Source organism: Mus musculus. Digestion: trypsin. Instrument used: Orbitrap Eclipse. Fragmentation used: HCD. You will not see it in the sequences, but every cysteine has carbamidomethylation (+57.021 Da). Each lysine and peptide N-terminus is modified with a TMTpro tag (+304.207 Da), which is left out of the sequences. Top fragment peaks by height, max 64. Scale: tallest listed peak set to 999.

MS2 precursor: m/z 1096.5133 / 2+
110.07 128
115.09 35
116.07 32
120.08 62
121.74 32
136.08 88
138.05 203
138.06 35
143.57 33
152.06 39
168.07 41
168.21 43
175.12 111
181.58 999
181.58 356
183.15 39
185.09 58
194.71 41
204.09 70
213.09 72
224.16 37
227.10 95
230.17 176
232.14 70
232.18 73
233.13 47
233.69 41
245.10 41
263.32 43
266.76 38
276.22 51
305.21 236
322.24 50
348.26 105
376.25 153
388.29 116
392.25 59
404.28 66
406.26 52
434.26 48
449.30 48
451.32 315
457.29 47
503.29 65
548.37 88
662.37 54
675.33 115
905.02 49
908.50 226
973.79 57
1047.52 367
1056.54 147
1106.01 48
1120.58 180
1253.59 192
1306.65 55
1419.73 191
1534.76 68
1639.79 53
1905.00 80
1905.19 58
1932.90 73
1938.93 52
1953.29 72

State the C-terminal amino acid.
Residue: arginine (R).

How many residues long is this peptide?
17 residues.

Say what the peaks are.
120.08: immonium F | 175.12: y1 | 305.21: cleaved tag | 348.26: a1 | 376.25: b1 | 662.37: y6 | 675.33: b4-98 | 908.50: y8 | 1047.52: parent-98^2 | 1120.58: y10 | 1306.65: y12 | 1419.73: y13 | 1534.76: y14

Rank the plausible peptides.
#1 AS[+79.9663]DDLGEPDVFATAPFR (0.99)

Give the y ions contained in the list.
y1, y6, y8, y10, y12, y13 and y14.

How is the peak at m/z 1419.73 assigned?
Peak at m/z 1419.73, assigned y13: the last 13 residues (LGEPDVFATAPFR), charge 1+.